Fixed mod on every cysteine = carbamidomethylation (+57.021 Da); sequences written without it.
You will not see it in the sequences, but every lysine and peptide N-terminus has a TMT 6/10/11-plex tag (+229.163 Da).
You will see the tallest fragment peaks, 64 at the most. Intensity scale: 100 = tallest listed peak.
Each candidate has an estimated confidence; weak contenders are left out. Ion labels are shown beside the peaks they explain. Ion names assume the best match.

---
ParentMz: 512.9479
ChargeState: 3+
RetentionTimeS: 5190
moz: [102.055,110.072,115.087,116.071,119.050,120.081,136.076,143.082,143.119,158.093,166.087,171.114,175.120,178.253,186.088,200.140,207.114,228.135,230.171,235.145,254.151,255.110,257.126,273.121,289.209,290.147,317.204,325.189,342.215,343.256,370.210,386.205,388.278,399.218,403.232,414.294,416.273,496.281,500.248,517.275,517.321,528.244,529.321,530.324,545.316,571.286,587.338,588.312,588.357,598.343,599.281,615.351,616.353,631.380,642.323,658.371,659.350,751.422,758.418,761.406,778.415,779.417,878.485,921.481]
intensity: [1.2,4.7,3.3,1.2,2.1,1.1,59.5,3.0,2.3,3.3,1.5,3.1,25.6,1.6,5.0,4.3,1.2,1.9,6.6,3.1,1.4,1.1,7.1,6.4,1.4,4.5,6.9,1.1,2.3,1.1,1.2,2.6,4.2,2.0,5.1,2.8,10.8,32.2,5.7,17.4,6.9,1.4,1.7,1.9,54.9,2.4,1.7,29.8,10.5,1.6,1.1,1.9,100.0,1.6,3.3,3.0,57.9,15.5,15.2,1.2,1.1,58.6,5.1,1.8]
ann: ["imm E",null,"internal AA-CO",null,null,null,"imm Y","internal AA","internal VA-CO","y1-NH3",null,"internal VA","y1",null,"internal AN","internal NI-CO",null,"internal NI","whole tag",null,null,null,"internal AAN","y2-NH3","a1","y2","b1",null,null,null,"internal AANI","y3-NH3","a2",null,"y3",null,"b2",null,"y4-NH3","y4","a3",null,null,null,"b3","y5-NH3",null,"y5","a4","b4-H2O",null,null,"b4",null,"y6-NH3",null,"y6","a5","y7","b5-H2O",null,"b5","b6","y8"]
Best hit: SVEAYVAANIDR - secure
Calculated monoisotopic mass: 1535.8147 Da; Error: +4.7 ppm; Intensity explained: 88%; Observed mass: 1535.822 Da

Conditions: Sample origin: Desulfitobacterium hafniense DCB-2. Conditions of this sample: strain: DCB-2; material: cells; extract: OFF-Gel peptide fraction; fraction: 02. Enzyme: trypsin. Acquisition details: instrument Orbitrap Fusion Lumos, fragmentation HCD.